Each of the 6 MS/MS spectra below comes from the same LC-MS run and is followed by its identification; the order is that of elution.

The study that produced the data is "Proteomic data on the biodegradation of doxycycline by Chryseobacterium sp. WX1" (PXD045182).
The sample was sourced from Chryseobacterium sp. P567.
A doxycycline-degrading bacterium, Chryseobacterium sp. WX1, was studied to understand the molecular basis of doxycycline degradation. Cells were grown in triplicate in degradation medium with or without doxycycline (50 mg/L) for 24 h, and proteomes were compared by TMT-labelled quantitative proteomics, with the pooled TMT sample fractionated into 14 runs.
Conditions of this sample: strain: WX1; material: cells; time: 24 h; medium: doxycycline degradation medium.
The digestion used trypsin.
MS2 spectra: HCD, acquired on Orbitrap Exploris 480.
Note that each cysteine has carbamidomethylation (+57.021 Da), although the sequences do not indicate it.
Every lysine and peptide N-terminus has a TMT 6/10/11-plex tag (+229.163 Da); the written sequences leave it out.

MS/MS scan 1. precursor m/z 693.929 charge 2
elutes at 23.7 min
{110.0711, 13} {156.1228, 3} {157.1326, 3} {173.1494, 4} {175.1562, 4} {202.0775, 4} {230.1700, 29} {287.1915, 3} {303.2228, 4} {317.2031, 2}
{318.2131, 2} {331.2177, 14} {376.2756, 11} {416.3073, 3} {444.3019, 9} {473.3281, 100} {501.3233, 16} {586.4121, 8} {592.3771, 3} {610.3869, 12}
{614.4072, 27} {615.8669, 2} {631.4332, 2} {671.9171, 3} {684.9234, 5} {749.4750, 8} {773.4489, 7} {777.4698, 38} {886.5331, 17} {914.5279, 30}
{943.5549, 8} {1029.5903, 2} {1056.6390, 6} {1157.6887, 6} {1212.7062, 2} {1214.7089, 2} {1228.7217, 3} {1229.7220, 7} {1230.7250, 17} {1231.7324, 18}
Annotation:
110.0711 → imm H
230.1700 → tag ion
303.2228 → a1
331.2177 → b1
376.2756 → y1
416.3073 → a2
444.3019 → b2
473.3281 → y2
501.3233 → b3
586.4121 → a4
592.3771 → y3-H2O
610.3869 → y3
614.4072 → b4
684.9234 → parent-H2O²⁺
749.4750 → a5
773.4489 → y4
777.4698 → b5
886.5331 → y5
914.5279 → b6
943.5549 → y6
1056.6390 → y7
Interpretation: TLGLYHPK, probability 0.99

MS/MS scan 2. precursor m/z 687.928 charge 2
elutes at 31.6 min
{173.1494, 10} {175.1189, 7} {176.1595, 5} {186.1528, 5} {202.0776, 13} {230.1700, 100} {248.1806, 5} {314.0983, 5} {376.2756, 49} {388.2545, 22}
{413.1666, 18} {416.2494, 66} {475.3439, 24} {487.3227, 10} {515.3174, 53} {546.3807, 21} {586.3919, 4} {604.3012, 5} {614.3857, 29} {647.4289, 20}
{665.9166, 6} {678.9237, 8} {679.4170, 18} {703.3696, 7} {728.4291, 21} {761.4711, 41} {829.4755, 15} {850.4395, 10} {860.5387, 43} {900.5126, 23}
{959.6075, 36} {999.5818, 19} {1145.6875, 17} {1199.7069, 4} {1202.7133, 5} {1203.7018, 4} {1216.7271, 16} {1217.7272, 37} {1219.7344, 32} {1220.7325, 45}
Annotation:
230.1700 → tag ion
376.2756 → y1
388.2545 → a1
416.2494 → b1
475.3439 → y2
487.3227 → a2
515.3174 → b2
546.3807 → y3
586.3919 → a3
614.3857 → b3
647.4289 → y4
678.9237 → parent-H2O²⁺
679.4170 → parent-NH3²⁺
728.4291 → b4
761.4711 → y5
829.4755 → b5
860.5387 → y6
900.5126 → b6
959.6075 → y7
999.5818 → b7
Interpretation: WVVNTAVK, probability 0.99

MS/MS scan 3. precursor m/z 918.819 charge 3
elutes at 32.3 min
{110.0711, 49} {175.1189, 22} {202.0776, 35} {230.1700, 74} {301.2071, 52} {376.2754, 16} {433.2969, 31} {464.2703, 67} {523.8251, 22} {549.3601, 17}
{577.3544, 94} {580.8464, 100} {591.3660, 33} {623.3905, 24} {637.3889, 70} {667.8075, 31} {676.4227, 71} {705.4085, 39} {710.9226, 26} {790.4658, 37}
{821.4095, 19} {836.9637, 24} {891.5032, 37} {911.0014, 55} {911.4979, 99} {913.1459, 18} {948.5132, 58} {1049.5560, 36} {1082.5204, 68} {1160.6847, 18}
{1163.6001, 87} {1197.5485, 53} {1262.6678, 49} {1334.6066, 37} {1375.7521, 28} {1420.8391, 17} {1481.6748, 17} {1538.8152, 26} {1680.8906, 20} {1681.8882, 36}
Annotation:
110.0711 → imm H
175.1189 → y1
230.1700 → tag ion
523.8251 → b5²⁺
580.8464 → b6²⁺
637.3889 → b7²⁺
667.8075 → y13²⁺
710.9226 → b8²⁺
821.4095 → y8
836.9637 → b10²⁺
913.1459 → parent-NH3³⁺
1082.5204 → y11
1160.6847 → b6
1197.5485 → y12
1334.6066 → y13
1420.8391 → b8
1481.6748 → y14
Interpretation: KVTMQNLFHDGGFSSSGVTQR, probability 0.90

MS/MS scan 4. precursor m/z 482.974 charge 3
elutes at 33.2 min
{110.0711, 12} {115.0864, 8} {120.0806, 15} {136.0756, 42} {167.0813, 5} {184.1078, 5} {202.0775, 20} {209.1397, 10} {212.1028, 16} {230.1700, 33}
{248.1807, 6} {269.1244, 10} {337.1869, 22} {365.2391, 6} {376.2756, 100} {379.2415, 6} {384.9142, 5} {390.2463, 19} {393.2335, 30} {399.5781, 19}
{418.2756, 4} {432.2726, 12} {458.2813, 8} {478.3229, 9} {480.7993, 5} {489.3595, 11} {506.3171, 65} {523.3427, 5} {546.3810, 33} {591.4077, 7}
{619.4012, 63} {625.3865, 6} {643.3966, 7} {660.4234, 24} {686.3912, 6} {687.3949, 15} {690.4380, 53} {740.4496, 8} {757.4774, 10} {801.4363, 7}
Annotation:
136.0756 → imm Y
184.1078 → internal PN-CO
212.1028 → internal PN
230.1700 → tag ion
269.1244 → internal PNG
365.2391 → a1
376.2756 → y1
379.2415 → y5²⁺
393.2335 → b1
478.3229 → a2
489.3595 → y2
506.3171 → b2
546.3810 → y3
591.4077 → a3
619.4012 → b3
643.3966 → y4-NH3
660.4234 → y4
690.4380 → b4
740.4496 → y5-NH3
757.4774 → y5
Interpretation: YIIAPNGIK, probability 0.99

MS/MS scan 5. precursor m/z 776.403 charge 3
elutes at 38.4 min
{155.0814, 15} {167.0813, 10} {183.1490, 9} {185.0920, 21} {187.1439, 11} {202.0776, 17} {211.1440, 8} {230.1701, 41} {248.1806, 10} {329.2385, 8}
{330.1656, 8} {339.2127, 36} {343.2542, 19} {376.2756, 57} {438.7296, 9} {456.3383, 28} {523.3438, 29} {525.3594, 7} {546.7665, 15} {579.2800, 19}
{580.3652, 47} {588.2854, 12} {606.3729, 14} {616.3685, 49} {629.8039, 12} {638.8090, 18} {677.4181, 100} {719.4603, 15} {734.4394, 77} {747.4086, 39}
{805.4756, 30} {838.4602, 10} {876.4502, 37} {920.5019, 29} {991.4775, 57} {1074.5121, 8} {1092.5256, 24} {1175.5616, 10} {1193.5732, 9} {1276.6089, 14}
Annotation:
155.0814 → internal GP
230.1701 → tag ion
330.1656 → internal TLD
339.2127 → y4²⁺
343.2542 → b1
376.2756 → y1
456.3383 → b2
523.3438 → y2
580.3652 → y3
616.3685 → b3
677.4181 → y4
734.4394 → y5
747.4086 → b4
805.4756 → y6
876.4502 → b5
920.5019 → y7
991.4775 → b6
1074.5121 → b7-H2O
1092.5256 → b7
1175.5616 → b8-H2O
1193.5732 → b8
1276.6089 → b9-H2O
Interpretation: IICMEDTTTLDAGPGFK, probability 0.99

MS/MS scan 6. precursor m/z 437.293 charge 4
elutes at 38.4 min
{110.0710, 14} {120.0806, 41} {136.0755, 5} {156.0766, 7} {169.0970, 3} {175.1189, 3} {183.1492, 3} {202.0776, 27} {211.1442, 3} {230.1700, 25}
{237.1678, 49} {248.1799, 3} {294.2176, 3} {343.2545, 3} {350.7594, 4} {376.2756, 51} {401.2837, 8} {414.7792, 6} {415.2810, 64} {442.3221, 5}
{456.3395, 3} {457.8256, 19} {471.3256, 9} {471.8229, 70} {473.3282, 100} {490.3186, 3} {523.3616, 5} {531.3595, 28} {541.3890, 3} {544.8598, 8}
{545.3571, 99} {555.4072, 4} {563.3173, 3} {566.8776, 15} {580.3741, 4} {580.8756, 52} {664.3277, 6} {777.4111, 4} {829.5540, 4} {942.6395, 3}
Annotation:
120.0806 → imm F
183.1492 → internal LP-CO
211.1442 → internal LP
230.1700 → tag ion
237.1678 → y2²⁺
294.2176 → b1²⁺
350.7594 → b2²⁺
376.2756 → y1
415.2810 → b3²⁺
471.8229 → b4²⁺
473.3282 → y2
545.3571 → b5²⁺
580.8756 → b6²⁺
829.5540 → b3
942.6395 → b4
Interpretation: KIEIFALPK, probability 0.99